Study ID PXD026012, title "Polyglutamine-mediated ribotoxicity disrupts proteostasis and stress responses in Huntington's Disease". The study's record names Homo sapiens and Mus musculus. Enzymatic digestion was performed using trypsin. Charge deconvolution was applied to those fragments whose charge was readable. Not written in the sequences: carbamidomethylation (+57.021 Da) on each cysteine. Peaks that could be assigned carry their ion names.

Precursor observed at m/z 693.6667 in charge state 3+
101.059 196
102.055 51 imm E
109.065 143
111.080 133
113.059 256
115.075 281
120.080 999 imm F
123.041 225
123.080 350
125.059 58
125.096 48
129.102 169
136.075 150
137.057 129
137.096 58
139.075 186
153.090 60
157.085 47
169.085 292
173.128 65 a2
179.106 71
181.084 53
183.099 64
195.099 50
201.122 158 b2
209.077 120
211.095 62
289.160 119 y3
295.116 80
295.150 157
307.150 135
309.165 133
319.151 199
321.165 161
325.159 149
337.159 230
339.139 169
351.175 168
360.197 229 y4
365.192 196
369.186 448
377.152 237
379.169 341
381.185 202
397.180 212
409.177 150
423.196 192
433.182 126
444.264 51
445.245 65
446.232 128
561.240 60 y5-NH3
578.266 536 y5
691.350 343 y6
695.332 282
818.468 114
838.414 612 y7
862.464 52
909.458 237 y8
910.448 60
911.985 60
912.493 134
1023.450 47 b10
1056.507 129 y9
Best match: LSASSLTM[+15.9949]ESFAFLW[+31.9898]AGGR
Confidence: good
PTMs: oxidation on M8 and dioxidation on W15; Calculated monoisotopic mass: 2077.9779 Da; Precursor error: +0.2 ppm; Observed mass: 2077.978 Da; Order taken from the database: L1-S2, A3-S10, G17-R19